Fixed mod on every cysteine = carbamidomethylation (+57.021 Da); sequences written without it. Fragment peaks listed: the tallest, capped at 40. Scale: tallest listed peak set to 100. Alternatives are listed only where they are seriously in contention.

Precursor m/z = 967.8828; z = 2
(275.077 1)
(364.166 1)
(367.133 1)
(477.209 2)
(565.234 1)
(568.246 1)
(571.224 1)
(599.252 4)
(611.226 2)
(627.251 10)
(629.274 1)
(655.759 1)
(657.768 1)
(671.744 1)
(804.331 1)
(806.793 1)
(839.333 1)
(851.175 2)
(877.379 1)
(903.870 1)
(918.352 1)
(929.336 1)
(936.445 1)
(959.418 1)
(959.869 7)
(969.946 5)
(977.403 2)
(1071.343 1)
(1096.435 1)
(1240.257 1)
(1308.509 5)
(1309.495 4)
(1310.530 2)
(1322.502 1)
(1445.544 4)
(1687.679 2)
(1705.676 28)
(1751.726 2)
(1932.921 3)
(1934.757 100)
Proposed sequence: NDPYHPDHFSCSNCGK
Confidence: 90%
Error: +2.0 ppm | Intensity explained: 72% | Source protein: LIM and senescent cell antigen-like-containing domain protein 2 (Lims2, Q91XD2) | Protein positions: 156-171 | Species: Mus musculus | Order not fixed by the main ion series: N1-D2, P3-Y4, P6-D7, H8-C11, S12-N13, C14-K16
Peak assignments:
(275.077 1) "?"
(364.166 1) "y3"
(367.133 1) "?"
(477.209 2) "?"
(565.234 1) "y5"
(568.246 1) "?"
(571.224 1) "?"
(599.252 4) "?"
(611.226 2) "?"
(627.251 10) "b5"
(629.274 1) "?"
(655.759 1) "?"
(657.768 1) "?"
(671.744 1) "?"
(804.331 1) "?"
(806.793 1) "?"
(839.333 1) "b7"
(851.175 2) "?"
(877.379 1) "?"
(903.870 1) "?"
(918.352 1) "?"
(929.336 1) "?"
(936.445 1) "?"
(959.418 1) "?"
(959.869 7) "?"
(969.946 5) "?"
(977.403 2) "?"
(1071.343 1) "?"
(1096.435 1) "y9"
(1240.257 1) "?"
(1308.509 5) "y11"
(1309.495 4) "?"
(1310.530 2) "?"
(1322.502 1) "?"
(1445.544 4) "y12"
(1687.679 2) "y14-H2O"
(1705.676 28) "y14"
(1751.726 2) "?"
(1932.921 3) "?"
(1934.757 100) "precursor"

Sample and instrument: The sample originates from Mus musculus. Sample conditions: material: sperm from caudal epididymis; time: 8 weeks old; multiplexed genotypes: Tmem232 knockout and wild type. The proteins were cleaved with trypsin. For these measurements the instrument was timsTOF Pro. The software merged each recognised isotope cluster into one peak at charge 1.